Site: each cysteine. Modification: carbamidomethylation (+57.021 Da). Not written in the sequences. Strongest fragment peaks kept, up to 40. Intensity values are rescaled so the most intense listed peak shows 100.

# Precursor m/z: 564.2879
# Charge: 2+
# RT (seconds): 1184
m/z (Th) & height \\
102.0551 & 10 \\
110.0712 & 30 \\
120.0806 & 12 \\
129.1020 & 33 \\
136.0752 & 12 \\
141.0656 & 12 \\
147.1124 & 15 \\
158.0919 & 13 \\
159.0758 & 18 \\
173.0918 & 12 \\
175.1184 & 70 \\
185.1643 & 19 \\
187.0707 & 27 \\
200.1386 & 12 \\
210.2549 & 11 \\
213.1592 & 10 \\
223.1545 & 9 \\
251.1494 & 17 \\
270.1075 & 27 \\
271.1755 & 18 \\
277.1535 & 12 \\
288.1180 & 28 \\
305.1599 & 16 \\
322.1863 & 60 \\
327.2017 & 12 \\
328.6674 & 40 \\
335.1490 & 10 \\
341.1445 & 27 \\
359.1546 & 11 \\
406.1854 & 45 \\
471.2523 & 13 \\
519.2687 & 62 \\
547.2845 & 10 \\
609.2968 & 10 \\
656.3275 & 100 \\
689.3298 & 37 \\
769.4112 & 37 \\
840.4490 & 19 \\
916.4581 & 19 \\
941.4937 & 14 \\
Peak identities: y1 at 175.1184; y2 at 335.1490; y3 at 406.1854; y4 at 519.2687; y5 at 656.3275; y5++ at 328.6674; y6 at 769.4112; y7 at 840.4490; y8 at 941.4937; y8++ at 471.2523; b2 at 187.0707; b3 at 288.1180; b4 at 359.1546; b6 at 609.2968; y1-NH3 at 158.0919; b3-H2O at 270.1075; b4-H2O at 341.1445; a2 at 159.0758; internal TA at 173.0918; internal LH-CO at 223.1545; internal LH at 251.1494; internal ALH at 322.1863; Imm-E at 102.0551; Imm-H at 110.0712
Peptide candidates:
1. GETALHIACR, 0.99
Elemental formula: C46H78N16O15S; Calculated mass: 1126.5553 Da; Error: +5.2 ppm; Explained intensity: 73%; Bonds covered: 8 of 9; Residues whose order the peaks leave open: G1-E2

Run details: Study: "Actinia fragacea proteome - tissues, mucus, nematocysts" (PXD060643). Sample origin: Actinia fragacea. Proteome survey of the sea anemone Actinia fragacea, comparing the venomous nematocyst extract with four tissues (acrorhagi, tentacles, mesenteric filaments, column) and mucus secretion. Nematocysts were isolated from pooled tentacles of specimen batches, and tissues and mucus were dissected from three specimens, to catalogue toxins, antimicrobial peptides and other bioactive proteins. Sample conditions: material: nematocysts; extract: SDT buffer protein extract, trypsin digest. Digestion protease: trypsin. Source instrument: Q Exactive HF.